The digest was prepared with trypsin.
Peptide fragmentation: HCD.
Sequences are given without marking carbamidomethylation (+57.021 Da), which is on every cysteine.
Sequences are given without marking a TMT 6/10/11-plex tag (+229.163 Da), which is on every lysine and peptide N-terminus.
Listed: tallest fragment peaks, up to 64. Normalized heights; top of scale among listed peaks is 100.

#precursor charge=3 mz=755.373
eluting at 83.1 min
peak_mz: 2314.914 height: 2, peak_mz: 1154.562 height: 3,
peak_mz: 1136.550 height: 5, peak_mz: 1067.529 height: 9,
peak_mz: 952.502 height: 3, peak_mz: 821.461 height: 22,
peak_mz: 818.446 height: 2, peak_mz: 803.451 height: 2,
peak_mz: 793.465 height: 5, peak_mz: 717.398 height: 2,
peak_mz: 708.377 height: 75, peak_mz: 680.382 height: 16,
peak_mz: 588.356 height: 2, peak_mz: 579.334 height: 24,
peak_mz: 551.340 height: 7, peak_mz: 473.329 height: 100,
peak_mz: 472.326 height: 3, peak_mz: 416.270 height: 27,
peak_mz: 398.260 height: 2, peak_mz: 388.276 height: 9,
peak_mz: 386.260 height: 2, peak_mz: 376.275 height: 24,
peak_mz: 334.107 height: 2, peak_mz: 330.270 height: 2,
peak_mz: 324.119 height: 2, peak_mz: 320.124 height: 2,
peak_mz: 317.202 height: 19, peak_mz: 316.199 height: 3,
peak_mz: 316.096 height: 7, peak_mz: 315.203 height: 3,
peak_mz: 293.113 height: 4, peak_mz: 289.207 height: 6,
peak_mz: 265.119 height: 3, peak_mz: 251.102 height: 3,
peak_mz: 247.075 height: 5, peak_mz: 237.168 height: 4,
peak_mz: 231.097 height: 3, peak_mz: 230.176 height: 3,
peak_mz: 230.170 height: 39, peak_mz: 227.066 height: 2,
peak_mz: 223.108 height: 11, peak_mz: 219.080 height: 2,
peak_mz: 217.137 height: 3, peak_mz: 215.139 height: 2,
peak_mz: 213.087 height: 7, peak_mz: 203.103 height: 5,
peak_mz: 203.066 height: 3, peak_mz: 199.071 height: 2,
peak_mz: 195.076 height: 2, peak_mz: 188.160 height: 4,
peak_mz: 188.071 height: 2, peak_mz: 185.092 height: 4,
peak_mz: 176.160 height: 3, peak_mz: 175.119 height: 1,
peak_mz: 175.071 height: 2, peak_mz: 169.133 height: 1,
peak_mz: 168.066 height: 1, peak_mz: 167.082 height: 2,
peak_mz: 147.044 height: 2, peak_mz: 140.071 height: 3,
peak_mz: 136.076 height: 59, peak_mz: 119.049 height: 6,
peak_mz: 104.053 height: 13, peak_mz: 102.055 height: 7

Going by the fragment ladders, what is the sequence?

Neutral precursor mass: 2263.097 Da, from m/z 755.373 at charge 3+.

y series (read from the C-terminus; start 19.018, water plus a proton):
y1 376.275: +357.257 = K(+229.16)
y2 473.329: +97.054 = P
y3 588.356: +115.027 = D
y4 717.398: +129.042 = E
y5 818.446: +101.048 = T
From the final y ion to the whole peptide (MH+): 1445.66 = an open gap

Start at 1.007 (a proton) and follow the b series from the N-terminus:
b1 317.202: +316.195 = S with the terminal +229.16
b2 416.270: +99.068 = V
b3 579.334: +163.064 = Y
b4 708.377: +129.043 = E
b5 821.461: +113.084 = L/I
b6 952.502: +131.041 = M
b7 1067.529: +115.027 = D
b8 1154.562: +87.033 = S

Between the cleavages of b 1154.562 and y 818.446, by the precursor mass: 292.10 = tentatively E + Y, order unknown

These steps get as far as SVYELMDS(292.10 Da)TEDPK, leaving the gaps open. Read L as L or I.

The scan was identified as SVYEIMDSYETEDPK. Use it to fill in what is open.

YE weighs 292.106, for the gap of 292.10.
Its calculated mass is 2263.097 Da, and the precursor gives 2263.097.

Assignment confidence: confident
Peak identities:
* 102.055 = Imm-E
* 104.053 = Imm-M
* 136.076 = Imm-Y
* 175.071 = int DS-28
* 185.092 = int DP-28
* 203.066 = int DS
* 203.103 = int ET-28
* 213.087 = int DP
* 219.080 = int MD-28
* 223.108 = int SY-28
* 230.170 = cleaved tag
* 231.097 = int ET
* 237.168 = y2^2
* 247.075 = int MD
* 251.102 = int SY
* 265.119 = int YE-28
* 289.207 = a1
* 293.113 = int YE
* 316.096 = int MDS-18
* 317.202 = b1
* 334.107 = int MDS
* 376.275 = y1
* 388.276 = a2
* 398.260 = b2-18
* 416.270 = b2
* 473.329 = y2
* 551.340 = a3
* 579.334 = b3
* 588.356 = y3
* 680.382 = a4
* 708.377 = b4
* 717.398 = y4
* 793.465 = a5
* 803.451 = b5-18
* 818.446 = y5
* 821.461 = b5
* 952.502 = b6
* 1067.529 = b7
* 1136.550 = b8-18
* 1154.562 = b8